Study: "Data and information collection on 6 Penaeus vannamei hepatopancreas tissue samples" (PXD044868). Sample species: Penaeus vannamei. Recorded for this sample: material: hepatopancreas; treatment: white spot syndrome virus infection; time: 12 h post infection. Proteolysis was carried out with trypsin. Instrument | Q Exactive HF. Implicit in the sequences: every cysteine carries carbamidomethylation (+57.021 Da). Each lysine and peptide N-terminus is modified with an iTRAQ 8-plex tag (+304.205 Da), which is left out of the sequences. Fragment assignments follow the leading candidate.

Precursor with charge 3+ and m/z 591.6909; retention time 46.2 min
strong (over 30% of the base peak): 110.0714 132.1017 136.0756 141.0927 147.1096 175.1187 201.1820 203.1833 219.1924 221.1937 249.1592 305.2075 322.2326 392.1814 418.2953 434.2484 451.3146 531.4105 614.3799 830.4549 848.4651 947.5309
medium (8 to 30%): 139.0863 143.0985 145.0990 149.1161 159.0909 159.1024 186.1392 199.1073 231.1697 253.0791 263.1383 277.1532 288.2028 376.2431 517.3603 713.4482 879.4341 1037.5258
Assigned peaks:
ion	m/z
immonium Y	136.0756
b1	418.2953
y1	451.3146
b2	517.3603
y2	614.3799
y3	713.4482
b5-H2O	830.4549
b5	848.4651
b6	947.5309
Possible identities:
1. IVEDSVLVYK	99%
Monoisotopic mass: 1772.0545 Da
Intensity explained: 27%
Backbone bonds with an ion: 7 of 9
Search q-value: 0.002
Protein match: nicotinamidase (C7M84_000007, A0A423TXX2)
Position in protein: 210-219
Precursor neutral mass: 1772.051 Da
Order not fixed by the main ion series: E3-S5